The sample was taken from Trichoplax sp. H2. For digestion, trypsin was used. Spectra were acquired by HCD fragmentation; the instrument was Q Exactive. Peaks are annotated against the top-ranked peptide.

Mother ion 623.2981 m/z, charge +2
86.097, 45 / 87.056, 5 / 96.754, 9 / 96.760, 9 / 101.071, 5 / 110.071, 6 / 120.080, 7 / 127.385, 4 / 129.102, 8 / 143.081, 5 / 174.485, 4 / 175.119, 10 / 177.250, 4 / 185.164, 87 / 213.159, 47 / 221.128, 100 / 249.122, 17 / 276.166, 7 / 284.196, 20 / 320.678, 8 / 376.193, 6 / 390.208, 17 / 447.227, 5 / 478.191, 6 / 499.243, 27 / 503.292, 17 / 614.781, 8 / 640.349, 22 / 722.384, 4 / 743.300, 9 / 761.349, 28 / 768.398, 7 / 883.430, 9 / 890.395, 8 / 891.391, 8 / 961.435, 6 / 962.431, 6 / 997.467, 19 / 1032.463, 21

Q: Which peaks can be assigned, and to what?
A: y1 175.12, y2 276.17, y3 390.21, y4 503.29, y5 640.35, y5 2+ 320.68, y6 768.40, y7 883.43, y8 997.47, y8 2+ 499.24, b2 249.12, b4 478.19, b6 743.30, y6-NH3 2+ 376.19, a2 221.13, prec-NH3 2+ 614.78, imm(L/I) 86.10, imm(N) 87.06, imm(Q) 101.07, imm(H) 110.07, imm(F) 120.08

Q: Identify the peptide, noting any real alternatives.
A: {"TFNDQHINTR": "high"}
Looks chimeric with: VIAAEGEQNASR [z=2] - b2 213.16, b3 284.20, y4 447.23, y7 761.35, y8 890.40, y10 1032.46